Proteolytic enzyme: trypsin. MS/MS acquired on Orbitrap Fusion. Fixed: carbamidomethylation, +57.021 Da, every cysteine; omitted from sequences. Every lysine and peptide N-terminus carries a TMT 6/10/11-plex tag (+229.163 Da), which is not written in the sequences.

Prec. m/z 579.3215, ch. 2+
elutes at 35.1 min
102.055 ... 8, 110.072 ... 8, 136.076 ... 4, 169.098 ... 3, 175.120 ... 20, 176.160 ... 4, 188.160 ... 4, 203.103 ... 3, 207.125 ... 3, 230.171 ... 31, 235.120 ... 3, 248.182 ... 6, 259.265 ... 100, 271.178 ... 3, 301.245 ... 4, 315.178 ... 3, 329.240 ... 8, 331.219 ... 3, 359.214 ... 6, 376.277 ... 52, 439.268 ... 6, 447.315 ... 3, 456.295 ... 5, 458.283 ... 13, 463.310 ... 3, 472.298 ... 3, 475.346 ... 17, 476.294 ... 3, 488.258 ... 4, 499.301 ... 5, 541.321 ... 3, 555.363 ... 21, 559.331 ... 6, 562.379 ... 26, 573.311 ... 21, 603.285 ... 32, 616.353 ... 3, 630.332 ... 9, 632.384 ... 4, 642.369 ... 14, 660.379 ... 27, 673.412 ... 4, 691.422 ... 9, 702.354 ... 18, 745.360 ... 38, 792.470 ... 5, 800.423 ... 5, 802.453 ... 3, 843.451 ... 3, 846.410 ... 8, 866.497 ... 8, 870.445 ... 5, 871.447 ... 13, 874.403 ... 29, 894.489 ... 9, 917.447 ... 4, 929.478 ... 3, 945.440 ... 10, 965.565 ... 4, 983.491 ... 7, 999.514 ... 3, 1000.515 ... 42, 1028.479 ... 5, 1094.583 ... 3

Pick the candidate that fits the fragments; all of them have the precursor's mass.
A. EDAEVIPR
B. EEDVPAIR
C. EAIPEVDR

Option B: EEDVPAIR. Number of matched b and y ions: 2 for A, 8 for B and 2 for C.

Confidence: confident
Fragment ions: 102.055 (E immonium), 175.120 (y1), 230.171 (cleaved tag), 271.178 (y2-17), 331.219 (a1), 359.214 (b1), 439.268 (y4-17), 456.295 (y4), 488.258 (b2), 555.363 (y5), 603.285 (b3), 702.354 (b4), 870.445 (b6)